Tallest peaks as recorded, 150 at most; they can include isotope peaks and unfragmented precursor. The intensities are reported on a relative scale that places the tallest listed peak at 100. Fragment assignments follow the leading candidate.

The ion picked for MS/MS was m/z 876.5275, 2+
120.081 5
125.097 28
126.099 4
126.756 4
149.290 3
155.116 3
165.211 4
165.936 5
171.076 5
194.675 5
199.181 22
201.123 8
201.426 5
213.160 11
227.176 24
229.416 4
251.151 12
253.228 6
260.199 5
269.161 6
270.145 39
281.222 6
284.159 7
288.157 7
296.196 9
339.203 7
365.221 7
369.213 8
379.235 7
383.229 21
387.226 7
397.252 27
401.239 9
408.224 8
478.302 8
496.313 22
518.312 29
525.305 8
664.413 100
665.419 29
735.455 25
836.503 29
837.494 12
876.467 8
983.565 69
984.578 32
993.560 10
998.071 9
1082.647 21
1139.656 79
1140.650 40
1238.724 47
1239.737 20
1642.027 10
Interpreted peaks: 260.199 is y2 +LK; 397.252 is y3 +H; 664.413 is y6 +PGL; 735.455 is y7 +A; 836.503 is y8 +T; 983.565 is y9 +F; 1082.647 is y10 +V; 1139.656 is y11 +G; 1238.724 is y12 +V; 227.176 is b2 +LL; 296.196 is b3-H2O; 496.313 is b5-H2O; 199.181 is a2; 201.123 is int. LS; 251.151 is int. LH; 270.145 is int. TAP; 288.157 is int. STV; 339.203 is int. APGL; 387.226 is int. STVV; 401.239 is int. LSTV; 518.312 is int. PGLHL; 120.081 is imm F; 665.419 is y6 13C; 1140.650 is y11 13C; 1239.737 is y12 13C
Candidates, best first: {"LLSTVVGVFTAPGLHLK": "almost certain, 99%"}
Calculated mass: 1751.0345 Da; Error: +3.4 ppm; Source protein: Angiotensinogen (AGT, P01019); Protein positions: 195-211; Measured neutral mass: 1751.040 Da

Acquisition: The specimen is from Homo sapiens. MS/MS fragmentation: HCD.